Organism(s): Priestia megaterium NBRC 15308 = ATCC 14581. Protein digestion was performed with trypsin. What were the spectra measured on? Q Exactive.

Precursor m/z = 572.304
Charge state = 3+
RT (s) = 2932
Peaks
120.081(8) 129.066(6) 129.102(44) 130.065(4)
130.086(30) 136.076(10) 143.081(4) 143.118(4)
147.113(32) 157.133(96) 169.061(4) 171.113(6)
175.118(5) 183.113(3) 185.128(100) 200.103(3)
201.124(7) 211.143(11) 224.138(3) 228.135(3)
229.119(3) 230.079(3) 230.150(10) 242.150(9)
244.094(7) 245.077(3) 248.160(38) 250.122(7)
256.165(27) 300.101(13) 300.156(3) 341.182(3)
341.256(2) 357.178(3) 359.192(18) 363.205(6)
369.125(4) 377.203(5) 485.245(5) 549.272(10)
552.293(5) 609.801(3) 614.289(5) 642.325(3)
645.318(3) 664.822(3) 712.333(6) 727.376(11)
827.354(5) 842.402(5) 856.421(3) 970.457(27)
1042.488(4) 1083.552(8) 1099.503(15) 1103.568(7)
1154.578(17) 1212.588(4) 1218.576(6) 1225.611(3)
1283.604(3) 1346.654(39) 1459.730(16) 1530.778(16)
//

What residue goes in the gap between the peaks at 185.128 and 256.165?
Taking the difference yields 71.037, in agreement with alanine (A), residue mass 71.037.

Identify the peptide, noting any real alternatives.
LAALGADIERVNDETK (confidence 99%)

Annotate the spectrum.
147.113 -> y1, 248.160 -> y2, 377.203 -> y3, 1103.568 -> y9, 552.293 -> y9^2, 609.801 -> y10^2, 645.318 -> y11^2, 1346.654 -> y12, 1459.730 -> y13, 1530.778 -> y14, 185.128 -> b2, 256.165 -> b3, 129.102 -> y1-18, 130.086 -> y1-17, 230.150 -> y2-18, 359.192 -> y3-18, 664.822 -> y12-18^2, 157.133 -> a2, 129.066 -> GA internal, 143.081 -> AA internal, 143.118 -> LG-28 internal, 171.113 -> LG internal, 201.124 -> DI-28 internal, 229.119 -> DI internal, 230.079 -> ND internal, 242.150 -> ALG internal, 244.094 -> GAD internal, 245.077 -> DE internal, 300.156 -> ADI internal, 357.178 -> LGAD internal, 485.245 -> RVND internal

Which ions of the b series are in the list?
b2 and b3.